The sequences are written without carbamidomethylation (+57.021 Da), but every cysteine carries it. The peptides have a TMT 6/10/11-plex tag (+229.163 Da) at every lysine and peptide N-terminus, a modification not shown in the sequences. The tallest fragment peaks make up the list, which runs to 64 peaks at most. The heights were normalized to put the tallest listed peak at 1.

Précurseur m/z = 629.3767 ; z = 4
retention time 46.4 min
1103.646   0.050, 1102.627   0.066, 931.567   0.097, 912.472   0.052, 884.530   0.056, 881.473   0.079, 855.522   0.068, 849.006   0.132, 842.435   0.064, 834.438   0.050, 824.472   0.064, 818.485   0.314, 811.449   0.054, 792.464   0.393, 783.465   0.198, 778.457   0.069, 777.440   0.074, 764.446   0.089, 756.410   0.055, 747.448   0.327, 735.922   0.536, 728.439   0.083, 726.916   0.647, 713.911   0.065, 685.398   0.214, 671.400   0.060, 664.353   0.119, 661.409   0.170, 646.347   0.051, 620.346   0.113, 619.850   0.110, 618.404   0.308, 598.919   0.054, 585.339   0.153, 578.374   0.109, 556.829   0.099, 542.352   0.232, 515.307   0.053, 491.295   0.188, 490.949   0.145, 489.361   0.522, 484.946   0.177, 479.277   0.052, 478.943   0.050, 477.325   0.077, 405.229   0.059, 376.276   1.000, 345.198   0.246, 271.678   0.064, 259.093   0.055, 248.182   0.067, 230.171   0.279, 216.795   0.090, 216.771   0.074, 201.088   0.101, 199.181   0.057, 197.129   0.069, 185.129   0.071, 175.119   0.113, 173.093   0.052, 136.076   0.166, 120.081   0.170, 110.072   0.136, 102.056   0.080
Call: N[Deamidated]GKPAGQGSITILAEEIK, probability 99%
Modifications: deamidation on N1; Elemental formula: C103[13C]12H195N24[15N]3O34; Calculated mass: 2513.4673 Da; Backbone bonds with an ion: 11 of 17; Precursor neutral mass: 2513.478 Da; Stretches of unproven order: G2-Q7, S9-I10
Matched peaks: {"y1": 376.276, "y2": 489.361, "y3": 618.404, "y4": 747.448, "y5": 818.485, "y6": 931.567, "b1": 345.198, "b7++": 556.829, "b8++": 585.339, "b10++": 685.398, "b11++": 735.922, "b12++": 792.464, "b13++": 849.006, "b14++": 884.530, "b9-H2O++": 619.850, "b9-NH3++": 620.346, "b11-H2O++": 726.916, "b12-H2O++": 783.465, "int AE-CO": 173.093, "int LA": 185.129, "int AE": 201.088, "int EE": 259.093, "imm E": 102.056, "tag ion": 230.171}

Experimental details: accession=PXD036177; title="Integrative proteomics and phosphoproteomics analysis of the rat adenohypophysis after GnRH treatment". Sample: Rattus norvegicus. Conditions of this sample: material: adenohypophysis; multiplexed conditions: negative control and GnRH (gonadorelin) treated. The protease used was trypsin. Mass spectrometer: Q Exactive HF. Fragmentation method: HCD.